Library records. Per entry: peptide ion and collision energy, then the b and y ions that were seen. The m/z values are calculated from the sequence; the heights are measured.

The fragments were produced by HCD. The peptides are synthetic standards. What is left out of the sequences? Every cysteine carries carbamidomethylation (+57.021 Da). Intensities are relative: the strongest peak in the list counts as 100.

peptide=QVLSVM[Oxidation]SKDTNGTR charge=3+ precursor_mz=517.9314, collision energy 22
606.288 | 100 <y11(2+)>
662.830 | 86 <y12(2+)>
513.238 | 45 <y9(2+)>
562.772 | 37 <y10(2+)>
439.720 | 11 <y8(2+)>
228.134 | 11 <b2>
712.364 | 7 <y13(2+)>
447.231 | 6 <y4>
175.119 | 3 <y1>
761.386 | 3 <b7>
333.188 | 3 <y3>
548.279 | 2 <y5>
341.218 | 2 <b3>

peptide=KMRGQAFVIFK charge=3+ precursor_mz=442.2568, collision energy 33
147.113 | 100 <y1>
294.181 | 39 <y2>
459.753 | 24 <b8(2+)>
410.218 | 23 <b7(2+)>
598.834 | 22 <y10(2+)>
407.265 | 19 <y3>
918.498 | 15 <b8>
819.429 | 13 <b7>
506.334 | 12 <y4>
653.402 | 8 <y5>
533.314 | 7 <y9(2+)>
237.136 | 5 <b4(2+)>
204.136 | 5 <y3(2+)>

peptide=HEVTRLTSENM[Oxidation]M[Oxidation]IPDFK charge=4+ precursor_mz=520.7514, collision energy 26
506.261 | 100 <y4>
584.291 | 69 <b10(2+)>
294.181 | 47 <y2>
438.875 | 39 <b11(3+)>
731.327 | 29 <b12(2+)>
368.709 | 23 <b6(2+)>
527.270 | 16 <b9(2+)>
487.887 | 14 <b12(3+)>
619.345 | 14 <y5>
147.113 | 12 <y1>
253.634 | 6 <y4(2+)>
267.109 | 5 <b2>
409.208 | 5 <y3>
462.749 | 5 <b8(2+)>
457.212 | 3 <y7(2+)>
389.863 | 2 <b10(3+)>
366.177 | 2 <b3>
310.176 | 2 <y5(2+)>
312.167 | 2 <b5(2+)>

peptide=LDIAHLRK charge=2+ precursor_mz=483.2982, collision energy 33
369.243 | 100 <y6(2+)>
624.394 | 77 <y5>
426.756 | 61 <y7(2+)>
553.357 | 58 <y4>
229.118 | 49 <b2>
312.701 | 28 <y5(2+)>
737.478 | 27 <y6>
147.113 | 26 <y1>
416.298 | 26 <y3>
277.182 | 23 <y4(2+)>
852.505 | 21 <y7>
342.202 | 18 <b3>
410.245 | 12 <b7(2+)>
303.214 | 9 <y2>
550.298 | 9 <b5>
413.239 | 3 <b4>

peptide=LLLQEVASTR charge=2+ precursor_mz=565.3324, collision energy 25
227.175 | 100 <b2>
903.489 | 82 <y8>
662.347 | 75 <y6>
790.405 | 73 <y7>
452.248 | 65 <y8(2+)>
533.304 | 38 <y5>
434.236 | 38 <y4>
340.259 | 19 <b3>
363.199 | 18 <y3>
395.706 | 13 <y7(2+)>
508.790 | 9 <y9(2+)>
597.361 | 8 <b5>
468.318 | 8 <b4>
1016.573 | 7 <y9>
696.429 | 4 <b6>
276.167 | 4 <y2>
175.119 | 4 <y1>
767.466 | 3 <b7>
267.156 | 1 <y5(2+)>
854.498 | 1 <b8>

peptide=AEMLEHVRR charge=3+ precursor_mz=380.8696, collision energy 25
470.761 | 100 <y7(2+)>
535.282 | 31 <y8(2+)>
405.241 | 24 <y6(2+)>
201.087 | 15 <b2>
175.119 | 9 <y1>
284.177 | 8 <y4(2+)>
348.699 | 6 <y5(2+)>
405.694 | 1 <b7(2+)>
567.347 | 1 <y4>
430.288 | 1 <y3>
810.381 | 1 <b7>

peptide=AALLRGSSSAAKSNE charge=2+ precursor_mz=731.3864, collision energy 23
600.838 | 100 <b13(2+)>
657.860 | 92 <b14(2+)>
985.543 | 91 <b11>
557.322 | 44 <b12(2+)>
477.230 | 35 <y4>
1113.637 | 35 <b12>
914.505 | 34 <b10>
349.135 | 27 <y3>
548.267 | 21 <y5>
525.351 | 13 <b5>
937.422 | 10 <y10>
843.468 | 10 <b9>
493.275 | 8 <b11(2+)>
262.103 | 7 <y2>
793.369 | 7 <y8>
756.436 | 6 <b8>
1093.523 | 6 <y11>
148.060 | 6 <y1>
619.305 | 5 <y6>
256.166 | 5 <b3>
706.337 | 5 <y7>
457.756 | 4 <b10(2+)>